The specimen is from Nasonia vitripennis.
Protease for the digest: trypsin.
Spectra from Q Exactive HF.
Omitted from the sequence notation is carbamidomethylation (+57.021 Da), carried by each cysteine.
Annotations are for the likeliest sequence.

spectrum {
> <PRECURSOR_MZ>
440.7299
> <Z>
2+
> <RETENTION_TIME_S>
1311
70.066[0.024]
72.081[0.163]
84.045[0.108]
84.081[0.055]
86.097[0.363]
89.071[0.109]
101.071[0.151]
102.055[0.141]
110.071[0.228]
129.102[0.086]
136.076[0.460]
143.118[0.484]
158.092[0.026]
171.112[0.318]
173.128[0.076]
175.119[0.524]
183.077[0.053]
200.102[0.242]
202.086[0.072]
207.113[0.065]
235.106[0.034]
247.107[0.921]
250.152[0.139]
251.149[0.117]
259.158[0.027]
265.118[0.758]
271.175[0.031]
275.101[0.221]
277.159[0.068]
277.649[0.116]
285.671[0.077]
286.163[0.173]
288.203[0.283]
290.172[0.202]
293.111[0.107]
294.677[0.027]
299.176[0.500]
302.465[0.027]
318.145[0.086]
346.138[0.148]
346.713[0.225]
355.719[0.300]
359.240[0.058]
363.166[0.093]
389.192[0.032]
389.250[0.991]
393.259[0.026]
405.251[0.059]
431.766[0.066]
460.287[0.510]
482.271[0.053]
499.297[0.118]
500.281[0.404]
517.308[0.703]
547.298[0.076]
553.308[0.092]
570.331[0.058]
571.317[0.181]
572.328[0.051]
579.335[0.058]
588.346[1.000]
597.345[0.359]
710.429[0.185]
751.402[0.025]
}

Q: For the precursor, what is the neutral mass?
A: Applying (m/z − 1.00728) × 2 yields 879.445 Da.

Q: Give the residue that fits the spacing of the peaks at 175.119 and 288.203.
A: The distance between the peaks is 113.084, which fits the residue mass of leucine or isoleucine (L/I), 113.084.

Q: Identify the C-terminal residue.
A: R (arginine).

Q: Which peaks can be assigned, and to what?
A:
y5+	588.346
y3+	389.250
a2+	265.118
y4+	517.308
y1+	175.119
immonium Y	136.076
y4-NH3+	500.281
immonium L/I	86.097
y2+	288.203
int. AQ	200.102
b2-H2O+	275.101
y5-NH3+	571.317
y5-NH3++	286.163
immonium Q	101.071
b3-H2O+	346.138
a1+	102.055
y4-H2O++	250.152
y4-H2O+	499.297
immonium E-H2O	84.045
b2+	293.111
int. YAQ	363.166
y5-H2O++	285.671
int. YA-CO	207.113
y5-H2O+	570.331
int. YA	235.106
y2-NH3+	271.175
y5++	294.677
y4++	259.158
y1-NH3+	158.092
y6+	751.402

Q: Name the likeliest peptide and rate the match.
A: EYAQTLR - 0.99
Probably co-isolated: AVLHTALR (2+), giving b2+ 171.112, y3+ 359.240, y4+ 460.287, y5+ 597.345, y6+ 710.429